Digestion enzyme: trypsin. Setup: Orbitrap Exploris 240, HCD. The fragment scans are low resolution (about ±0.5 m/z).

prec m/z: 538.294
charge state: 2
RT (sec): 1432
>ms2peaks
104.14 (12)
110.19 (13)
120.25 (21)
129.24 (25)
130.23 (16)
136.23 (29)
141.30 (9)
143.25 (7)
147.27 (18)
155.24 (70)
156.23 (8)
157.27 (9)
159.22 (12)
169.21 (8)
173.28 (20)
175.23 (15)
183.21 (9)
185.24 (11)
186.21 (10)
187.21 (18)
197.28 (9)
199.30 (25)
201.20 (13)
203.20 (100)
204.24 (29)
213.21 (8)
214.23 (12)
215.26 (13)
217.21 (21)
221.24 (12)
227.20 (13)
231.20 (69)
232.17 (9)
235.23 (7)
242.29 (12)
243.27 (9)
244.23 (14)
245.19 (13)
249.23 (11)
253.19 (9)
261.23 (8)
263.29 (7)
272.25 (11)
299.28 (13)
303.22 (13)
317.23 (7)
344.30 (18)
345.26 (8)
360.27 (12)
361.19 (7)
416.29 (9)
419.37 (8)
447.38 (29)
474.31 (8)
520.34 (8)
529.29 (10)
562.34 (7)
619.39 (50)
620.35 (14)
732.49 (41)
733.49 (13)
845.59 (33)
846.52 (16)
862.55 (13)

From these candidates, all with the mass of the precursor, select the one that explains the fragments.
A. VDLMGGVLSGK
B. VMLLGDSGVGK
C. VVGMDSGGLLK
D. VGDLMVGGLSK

Chosen: B (VMLLGDSGVGK). Series b and y, matched ions: 3 for A, 11 for B, 4 for C and 4 for D.

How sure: 99%
Fragment ions: y1 at 147.27; y2 at 204.24; y3 at 303.22; y4 at 360.27; y5 at 447.38; y6 at 562.34; y7 at 619.39; y8 at 732.49; y9 at 845.59; b2 at 231.20; b3 at 344.30; y1-H2O at 129.24; y2-NH3 at 187.21; b2-H2O at 213.21; a2 at 203.20; prec-H2O++ at 529.29; imm. M at 104.14; y7 isotope at 620.35; y8 isotope at 733.49; y9 isotope at 846.52